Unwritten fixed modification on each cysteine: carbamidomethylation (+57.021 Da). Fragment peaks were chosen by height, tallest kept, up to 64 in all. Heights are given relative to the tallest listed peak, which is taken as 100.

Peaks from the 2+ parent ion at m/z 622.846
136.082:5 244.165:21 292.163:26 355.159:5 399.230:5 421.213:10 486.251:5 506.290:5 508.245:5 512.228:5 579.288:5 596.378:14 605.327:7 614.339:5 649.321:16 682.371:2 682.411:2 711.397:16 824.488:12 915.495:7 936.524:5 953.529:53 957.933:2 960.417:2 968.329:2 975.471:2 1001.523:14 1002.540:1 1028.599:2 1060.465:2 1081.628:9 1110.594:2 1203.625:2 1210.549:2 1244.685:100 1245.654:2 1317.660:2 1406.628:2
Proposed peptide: YKEIDPAALPK (99%)
Mods: none | Molecular formula: C58H93N13O17 | Monoisotopic mass: 1243.6812 Da | Intensity explained: 79% | Cleavages seen: 6 of 10 | Order not fixed by the main ion series: P6-L9, P10-K11
Peak annotations:
ion	m/z
y2	244.165
b2	292.163
DPAA internal	355.159
b3	421.213
y6	596.378
prec-NH3++	614.339
b5	649.321
y7	711.397
y8	824.488
y9	953.529
b9	1001.523
y10	1081.628
prec	1244.685

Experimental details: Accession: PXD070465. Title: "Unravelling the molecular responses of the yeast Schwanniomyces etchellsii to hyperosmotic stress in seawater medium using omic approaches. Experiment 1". Proteolysis was carried out with trypsin. Analysis was carried out on TripleTOF 6600+.